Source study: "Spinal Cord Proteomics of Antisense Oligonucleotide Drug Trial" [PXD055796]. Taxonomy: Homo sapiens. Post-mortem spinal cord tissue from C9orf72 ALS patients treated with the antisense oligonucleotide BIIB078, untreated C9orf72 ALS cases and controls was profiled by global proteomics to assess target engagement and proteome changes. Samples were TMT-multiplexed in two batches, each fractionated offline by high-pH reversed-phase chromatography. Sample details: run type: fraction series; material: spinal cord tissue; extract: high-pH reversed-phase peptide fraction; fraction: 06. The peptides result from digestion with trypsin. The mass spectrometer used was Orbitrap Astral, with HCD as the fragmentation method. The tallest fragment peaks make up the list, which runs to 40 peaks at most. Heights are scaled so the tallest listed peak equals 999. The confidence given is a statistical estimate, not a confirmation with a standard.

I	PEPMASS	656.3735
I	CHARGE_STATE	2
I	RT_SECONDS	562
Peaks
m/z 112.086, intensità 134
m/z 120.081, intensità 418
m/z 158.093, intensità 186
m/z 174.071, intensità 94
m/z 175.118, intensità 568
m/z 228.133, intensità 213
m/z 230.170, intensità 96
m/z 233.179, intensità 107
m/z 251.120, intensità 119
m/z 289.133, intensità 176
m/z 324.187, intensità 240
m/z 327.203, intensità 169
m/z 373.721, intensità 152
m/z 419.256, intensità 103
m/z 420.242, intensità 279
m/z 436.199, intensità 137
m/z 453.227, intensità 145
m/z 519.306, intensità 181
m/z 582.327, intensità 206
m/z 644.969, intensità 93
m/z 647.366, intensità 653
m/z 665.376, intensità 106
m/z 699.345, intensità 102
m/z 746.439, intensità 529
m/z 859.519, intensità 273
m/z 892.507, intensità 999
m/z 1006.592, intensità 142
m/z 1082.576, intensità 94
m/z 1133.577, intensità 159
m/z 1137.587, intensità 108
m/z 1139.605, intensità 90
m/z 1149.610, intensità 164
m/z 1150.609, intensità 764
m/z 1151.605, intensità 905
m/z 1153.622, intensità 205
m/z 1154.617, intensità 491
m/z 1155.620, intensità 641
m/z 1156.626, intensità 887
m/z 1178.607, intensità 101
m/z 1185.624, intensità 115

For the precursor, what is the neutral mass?
With 1.00728 as the proton mass, (m/z − 1.00728) × 2 = 1310.732 Da.

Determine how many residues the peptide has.
8 residues in total.

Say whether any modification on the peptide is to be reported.
Yes, this peptide has a TMTpro tag on the N-terminus.

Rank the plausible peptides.
(+304.21)-DVQVLFMR, very strong

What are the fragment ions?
[(112.086, "immonium R-NH3"), (120.081, "immonium F"), (158.093, "y1-NH3"), (175.118, "y1"), (228.133, "internal VQ"), (289.133, "y2-NH3"), (327.203, "internal VQV"), (420.242, "b1"), (436.199, "y3-NH3"), (453.227, "y3"), (519.306, "b2"), (647.366, "b3"), (665.376, "y5"), (746.439, "b4"), (859.519, "b5"), (892.507, "y7"), (1006.592, "b6")]

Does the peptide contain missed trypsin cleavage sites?
No missed sites.

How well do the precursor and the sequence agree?
From the calculated m/z, 656.3743, an error of -1.3 ppm follows.

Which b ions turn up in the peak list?
b1, b2, b3, b4, b5 and b6.

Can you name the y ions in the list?
y1, y3, y5 and y7.